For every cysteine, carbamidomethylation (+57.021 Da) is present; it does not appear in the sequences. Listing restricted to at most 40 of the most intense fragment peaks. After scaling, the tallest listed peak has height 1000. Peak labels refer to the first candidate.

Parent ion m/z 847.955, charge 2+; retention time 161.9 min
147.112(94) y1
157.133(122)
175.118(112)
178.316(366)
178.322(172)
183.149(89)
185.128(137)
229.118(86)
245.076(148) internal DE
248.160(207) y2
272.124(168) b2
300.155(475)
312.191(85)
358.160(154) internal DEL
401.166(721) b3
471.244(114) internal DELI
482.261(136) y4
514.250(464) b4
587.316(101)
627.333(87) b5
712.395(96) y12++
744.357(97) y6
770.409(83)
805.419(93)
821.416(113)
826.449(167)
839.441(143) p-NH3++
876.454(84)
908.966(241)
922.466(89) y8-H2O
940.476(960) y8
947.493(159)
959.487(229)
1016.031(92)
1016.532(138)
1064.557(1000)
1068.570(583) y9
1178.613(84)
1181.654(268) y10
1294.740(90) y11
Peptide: [+43.0058]-IDELIKPVFDAYTK (0.90)
Formula: C79H123N17O24; Calculated monoisotopic mass: 1693.8927 Da; Share of listed intensity explained: 52%; Bonds covered: 9 of 13; Residues the ladder does not order: I1-D2, P7-V8, F9-D10, A11-Y12

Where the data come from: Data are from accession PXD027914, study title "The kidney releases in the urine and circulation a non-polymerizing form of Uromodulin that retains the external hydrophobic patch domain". Sample details: organism: Homo sapiens; method: Orbitrap Fusion Lumos, trypsin digest, EThcD. The peptides come from proteins digested with trypsin. Precursor fragmentation: HCD.